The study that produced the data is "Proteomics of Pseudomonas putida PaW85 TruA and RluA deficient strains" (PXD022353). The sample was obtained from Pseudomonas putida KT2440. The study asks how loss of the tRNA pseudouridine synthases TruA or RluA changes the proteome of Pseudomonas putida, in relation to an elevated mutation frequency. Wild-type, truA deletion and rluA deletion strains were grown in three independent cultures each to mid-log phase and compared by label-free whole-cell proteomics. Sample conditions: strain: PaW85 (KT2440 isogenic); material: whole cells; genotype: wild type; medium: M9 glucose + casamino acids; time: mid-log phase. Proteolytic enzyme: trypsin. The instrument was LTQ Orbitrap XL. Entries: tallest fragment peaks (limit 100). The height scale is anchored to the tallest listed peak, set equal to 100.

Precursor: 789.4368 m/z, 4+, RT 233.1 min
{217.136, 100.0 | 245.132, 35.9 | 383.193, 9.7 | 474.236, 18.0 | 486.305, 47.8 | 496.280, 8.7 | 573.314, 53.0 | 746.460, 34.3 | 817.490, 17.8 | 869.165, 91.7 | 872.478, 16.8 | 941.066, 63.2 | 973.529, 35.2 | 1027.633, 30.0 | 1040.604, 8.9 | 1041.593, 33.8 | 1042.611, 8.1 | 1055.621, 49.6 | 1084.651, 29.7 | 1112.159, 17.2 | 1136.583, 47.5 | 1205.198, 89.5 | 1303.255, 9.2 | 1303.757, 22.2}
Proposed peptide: MLSSMPVGEITQPIRIPN[+0.9840]GFIILKLEEK, 0.40
Neutral mass: 3153.718 Da
Assignments:
217.14 → a2
245.13 → b2
383.19 → PVGE internal
496.28 → PVGEI internal
869.17 → y23+++
941.07 → y16++
1055.62 → y18++
1112.16 → y19++
1205.20 → y21++
1303.26 → y23++
1303.76 → y23++ isotope